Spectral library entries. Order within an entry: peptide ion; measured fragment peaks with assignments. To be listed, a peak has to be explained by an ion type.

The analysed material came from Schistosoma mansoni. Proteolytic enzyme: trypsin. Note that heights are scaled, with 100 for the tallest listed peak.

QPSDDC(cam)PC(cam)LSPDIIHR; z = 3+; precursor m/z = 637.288
167.081 (int. 10) (internal PS-H2O)
175.119 (int. 29) (y1)
185.092 (int. 4) (internal PS)
201.124 (int. 7) (internal LS)
208.108 (int. 4) (b2-H2O)
209.092 (int. 13) (b2-NH3)
213.087 (int. 9) (internal PD)
230.096 (int. 8) (internal C(cam)P-CO)
258.091 (int. 13) (internal C(cam)P)
295.152 (int. 5) (y2-NH3)
312.178 (int. 8) (y2)
318.094 (int. 3) (internal SDD)
326.172 (int. 4) (internal PDI)
371.174 (int. 10) (internal PC(cam)L)
375.716 (int. 5) (y6 2+)
425.262 (int. 13) (y3)
458.207 (int. 6) (internal PC(cam)LS)
525.195 (int. 8) (b5-H2O)
526.178 (int. 13) (b5-NH3)
538.346 (int. 43) (y4)
653.371 (int. 19) (y5)
685.225 (int. 29) (b6-H2O)
703.235 (int. 18) (b6)
733.397 (int. 8) (y6-NH3)
750.426 (int. 100) (y6)
820.425 (int. 6) (y7-NH3)
837.457 (int. 69) (y7)
942.305 (int. 14) (b8-H2O)
950.543 (int. 20) (y8)
1207.623 (int. 7) (y10)
Confidence: 0.99

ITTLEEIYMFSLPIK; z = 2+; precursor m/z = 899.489
129.102 (int. 36) (y1-H2O)
130.086 (int. 18) (y1-NH3)
136.075 (int. 59) (Imm-Y)
147.113 (int. 32) (y1)
173.128 (int. 9) (internal SL-CO)
183.148 (int. 33) (internal LP-CO)
187.144 (int. 40) (a2)
197.128 (int. 47) (b2-H2O)
201.123 (int. 17) (internal SL)
211.144 (int. 24) (internal LP)
215.139 (int. 42) (b2)
235.108 (int. 6) (internal FS)
243.133 (int. 31) (internal LE)
259.092 (int. 11) (internal EE)
260.196 (int. 16) (y2)
277.154 (int. 11) (internal IY)
298.175 (int. 60) (b3-H2O)
357.248 (int. 100) (y3)
372.175 (int. 20) (internal LEE)
470.333 (int. 14) (y4)
473.222 (int. 16) (internal TLEE)
557.368 (int. 12) (y5)
704.436 (int. 17) (y6)
835.472 (int. 13) (y7)
998.546 (int. 24) (y8)
1111.612 (int. 11) (y9)
1240.670 (int. 10) (y10)
1369.721 (int. 9) (y11)
Confidence: 0.99

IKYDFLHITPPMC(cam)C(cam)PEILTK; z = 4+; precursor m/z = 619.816
242.186 (int. 9) (b2)
248.160 (int. 20) (y2)
326.150 (int. 9) (internal PPM)
340.187 (int. 45) (internal PEI)
361.244 (int. 17) (y3)
387.132 (int. 16) (internal C(cam)PE)
398.216 (int. 7) (internal FLH)
453.270 (int. 15) (internal PEIL)
474.327 (int. 16) (y4)
603.376 (int. 9) (y5)
700.422 (int. 100) (y6)
860.451 (int. 22) (y7)
889.495 (int. 10) (a7)
917.490 (int. 35) (b7)
1020.479 (int. 8) (y8)
1030.571 (int. 19) (b8)
1113.616 (int. 36) (b9-H2O)
1131.619 (int. 100) (b9)
1210.658 (int. 12) (b10-H2O)
1228.670 (int. 40) (b10)
1325.732 (int. 15) (b11)
Confidence: 0.99

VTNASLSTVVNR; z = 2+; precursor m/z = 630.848
87.056 (int. 18) (Imm-N)
112.087 (int. 6) (Imm-R-NH3)
158.093 (int. 17) (y1-NH3)
173.128 (int. 16) (a2)
175.119 (int. 22) (y1)
183.113 (int. 7) (b2-H2O)
201.124 (int. 15) (b2)
216.098 (int. 9) (internal TN)
287.135 (int. 4) (internal TNA)
297.156 (int. 14) (b3-H2O)
313.188 (int. 16) (internal VVN)
386.203 (int. 8) (b4)
388.231 (int. 9) (y3)
588.348 (int. 8) (y5)
675.380 (int. 82) (y6)
788.469 (int. 54) (y7)
875.496 (int. 100) (y8)
946.536 (int. 45) (y9)
1060.576 (int. 46) (y10)
Confidence: 0.99

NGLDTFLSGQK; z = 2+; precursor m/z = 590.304
84.081 (int. 19) (Imm-K-NH3)
86.097 (int. 94) (Imm-L/I)
87.056 (int. 15) (a1)
88.040 (int. 20) (Imm-D)
101.071 (int. 7) (Imm-Q)
120.081 (int. 20) (Imm-F)
129.102 (int. 22) (y1-H2O)
130.086 (int. 6) (y1-NH3)
143.118 (int. 15) (internal GL-CO)
144.077 (int. 17) (a2)
147.113 (int. 11) (y1)
171.113 (int. 5) (internal GL)
172.072 (int. 56) (b2)
183.113 (int. 6) (internal LS-H2O)
201.123 (int. 11) (internal LS)
217.082 (int. 3) (internal DT)
229.118 (int. 3) (internal LD)
249.123 (int. 4) (internal TF)
257.161 (int. 7) (a3)
258.145 (int. 9) (y2-NH3)
267.145 (int. 6) (b3-H2O)
268.129 (int. 17) (b3-NH3)
273.119 (int. 3) (internal SGQ)
275.172 (int. 7) (y2)
285.156 (int. 26) (b3)
286.140 (int. 5) (internal GLD)
332.193 (int. 21) (y3)
346.140 (int. 10) (internal DTF-H2O)
364.150 (int. 9) (internal DTF)
419.225 (int. 52) (y4)
477.232 (int. 4) (internal LDTF)
532.308 (int. 29) (y5)
679.377 (int. 35) (y6)
780.427 (int. 37) (y7)
877.443 (int. 29) (y8-H2O)
895.451 (int. 100) (y8)
1008.528 (int. 10) (y9)
Confidence: 0.99

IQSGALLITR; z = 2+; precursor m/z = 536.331
84.045 (int. 7) (Imm-Q-NH3)
86.097 (int. 100) (Imm-L/I)
101.071 (int. 4) (Imm-Q)
175.119 (int. 8) (y1)
216.099 (int. 3) (internal QS)
225.124 (int. 7) (b2-NH3)
242.150 (int. 9) (b2)
276.167 (int. 5) (y2)
329.183 (int. 5) (b3)
389.250 (int. 4) (y3)
502.335 (int. 7) (y4)
615.419 (int. 6) (y5)
686.456 (int. 3) (y6)
743.477 (int. 17) (y7)
812.500 (int. 2) (y8-H2O)
830.509 (int. 84) (y8)
941.545 (int. 9) (y9-NH3)
958.565 (int. 5) (y9)
Confidence: 0.99